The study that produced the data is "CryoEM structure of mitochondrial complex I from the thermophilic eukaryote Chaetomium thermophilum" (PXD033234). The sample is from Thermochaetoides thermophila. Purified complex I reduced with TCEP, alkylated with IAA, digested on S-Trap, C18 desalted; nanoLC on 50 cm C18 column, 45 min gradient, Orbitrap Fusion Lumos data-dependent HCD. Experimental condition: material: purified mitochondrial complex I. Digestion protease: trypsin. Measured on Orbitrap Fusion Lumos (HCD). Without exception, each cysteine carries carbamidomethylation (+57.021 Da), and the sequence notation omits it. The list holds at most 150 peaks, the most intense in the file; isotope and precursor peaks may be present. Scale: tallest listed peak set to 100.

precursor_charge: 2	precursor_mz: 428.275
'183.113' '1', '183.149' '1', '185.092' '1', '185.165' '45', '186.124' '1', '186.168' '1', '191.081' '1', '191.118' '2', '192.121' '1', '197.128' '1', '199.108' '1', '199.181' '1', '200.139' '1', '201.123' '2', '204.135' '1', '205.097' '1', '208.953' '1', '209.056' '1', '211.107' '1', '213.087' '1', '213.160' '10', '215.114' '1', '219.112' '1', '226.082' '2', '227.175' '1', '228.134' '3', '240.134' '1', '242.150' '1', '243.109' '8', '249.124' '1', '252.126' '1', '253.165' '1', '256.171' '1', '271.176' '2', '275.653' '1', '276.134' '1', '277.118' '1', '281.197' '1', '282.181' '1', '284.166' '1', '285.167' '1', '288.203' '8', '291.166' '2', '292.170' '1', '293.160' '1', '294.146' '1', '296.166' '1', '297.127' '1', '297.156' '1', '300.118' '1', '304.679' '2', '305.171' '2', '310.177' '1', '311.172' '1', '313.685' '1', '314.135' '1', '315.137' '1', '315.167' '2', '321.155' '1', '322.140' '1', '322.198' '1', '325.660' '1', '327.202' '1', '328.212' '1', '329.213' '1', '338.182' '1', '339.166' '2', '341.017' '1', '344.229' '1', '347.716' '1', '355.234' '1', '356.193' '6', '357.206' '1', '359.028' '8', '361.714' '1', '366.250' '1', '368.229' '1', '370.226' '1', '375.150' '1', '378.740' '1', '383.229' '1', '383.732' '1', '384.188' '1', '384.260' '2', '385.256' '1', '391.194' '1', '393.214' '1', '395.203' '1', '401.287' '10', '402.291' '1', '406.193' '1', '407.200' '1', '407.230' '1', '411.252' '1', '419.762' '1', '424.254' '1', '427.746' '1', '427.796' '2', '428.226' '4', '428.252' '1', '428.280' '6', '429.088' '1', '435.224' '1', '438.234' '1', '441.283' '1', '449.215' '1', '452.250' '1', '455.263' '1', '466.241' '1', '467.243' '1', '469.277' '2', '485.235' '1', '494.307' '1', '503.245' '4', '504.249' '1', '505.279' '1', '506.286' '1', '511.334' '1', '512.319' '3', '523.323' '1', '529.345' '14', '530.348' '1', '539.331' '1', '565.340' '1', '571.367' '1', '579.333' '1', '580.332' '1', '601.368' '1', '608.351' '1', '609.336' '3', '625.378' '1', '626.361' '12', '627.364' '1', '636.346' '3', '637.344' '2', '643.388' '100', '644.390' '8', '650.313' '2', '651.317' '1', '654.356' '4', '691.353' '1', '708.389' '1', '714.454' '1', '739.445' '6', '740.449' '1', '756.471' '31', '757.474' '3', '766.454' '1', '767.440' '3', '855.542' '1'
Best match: VLNQLLR [99%]
PTMs: none
Elemental formula: C38H70N12O10
Monoisotopic mass: 854.5338 Da
Bond coverage: 5 of 6
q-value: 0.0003
From protein: Cholesterol oxidase (CTHT_0027980, G0S7F7)
Organism: Chaetomium thermophilum
Neutral mass: 854.535 Da
Order not fixed by the main ion series: L6-R7
Labelled peaks: 185.165: a2, 186.168: a2 isotope, 199.181: int(LL-CO), 200.139: int(LN-CO), 213.160: b2, 215.114: int(NQ-CO), 227.175: int(LL), 228.134: int(LN), 242.150: int(QL), 243.109: int(NQ), 271.176: y2-NH3, 288.203: y2, 310.177: b3-NH3, 313.685: y5-NH3++, 322.198: y5++, 327.202: b3, 355.234: int(QLL), 356.193: int(LNQ), 370.226: y6-NH3++, 378.740: y6++, 384.260: y3-NH3, 401.287: y3, 402.291: y3 isotope, 419.762: parent-NH3++, 438.234: b4-NH3, 455.263: b4, 469.277: int(LNQL), 511.334: y4-H2O, 512.319: y4-NH3, 529.345: y4, 530.348: y4 isotope, 626.361: y5-NH3, 627.364: y5-NH3 isotope, 643.388: y5, 644.390: y5 isotope, 739.445: y6-NH3, 740.449: y6-NH3 isotope, 756.471: y6, 757.474: y6 isotope, 855.542: parent